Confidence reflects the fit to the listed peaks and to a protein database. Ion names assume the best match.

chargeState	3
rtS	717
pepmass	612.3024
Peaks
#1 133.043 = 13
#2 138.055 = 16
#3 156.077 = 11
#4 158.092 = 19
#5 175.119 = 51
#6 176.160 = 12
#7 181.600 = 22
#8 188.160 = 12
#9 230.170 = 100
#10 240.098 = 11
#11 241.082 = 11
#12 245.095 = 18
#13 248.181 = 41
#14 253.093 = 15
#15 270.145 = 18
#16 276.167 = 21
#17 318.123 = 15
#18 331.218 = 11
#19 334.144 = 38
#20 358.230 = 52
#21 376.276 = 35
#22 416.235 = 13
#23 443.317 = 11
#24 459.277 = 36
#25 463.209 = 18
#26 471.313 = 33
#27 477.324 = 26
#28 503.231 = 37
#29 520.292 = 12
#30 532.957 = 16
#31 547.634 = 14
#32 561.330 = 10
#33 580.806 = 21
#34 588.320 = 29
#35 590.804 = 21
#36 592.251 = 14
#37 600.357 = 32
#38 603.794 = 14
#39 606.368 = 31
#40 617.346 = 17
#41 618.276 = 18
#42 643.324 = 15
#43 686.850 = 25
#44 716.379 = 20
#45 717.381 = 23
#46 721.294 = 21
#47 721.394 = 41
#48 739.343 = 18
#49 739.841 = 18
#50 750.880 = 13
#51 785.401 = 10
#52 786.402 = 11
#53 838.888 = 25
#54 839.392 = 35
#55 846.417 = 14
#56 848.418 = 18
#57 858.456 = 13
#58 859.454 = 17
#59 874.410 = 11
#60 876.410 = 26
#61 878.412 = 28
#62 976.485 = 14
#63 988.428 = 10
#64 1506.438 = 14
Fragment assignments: 175.12 -> y1, 463.21 -> y3, 592.25 -> y4, 721.29 -> y5, 503.23 -> y7(2+), 618.28 -> y9(2+), 739.34 -> y11(2+), 358.23 -> b1, 471.31 -> b2, 600.36 -> b3, 686.85 -> b9(2+), 750.88 -> b10(2+), 158.09 -> y1-NH3, 318.12 -> y2-NH3, 988.43 -> y7-NH3, 443.32 -> a2, 133.04 -> immonium C(cam), 230.17 -> cleaved tag, 739.84 -> y11(2+) iso1
Sequence: (tmt)-QLETEQREEQC(cam)R
Chance of being right: 0.99
Other possibilities: none found
Molecular formula: C70[13C]4H124N23[15N]O28S
Calculated mass: 1833.8842 Da
Explained intensity: 37%
Stretches of unproven order: T4-E5, Q6-R7

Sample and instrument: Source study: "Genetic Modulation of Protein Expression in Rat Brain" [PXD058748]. Origin (species): Rattus norvegicus. Sample details: material: whole brain. Proteolysis was carried out with trypsin. Precursors were fragmented using HCD; instrument: Orbitrap Fusion.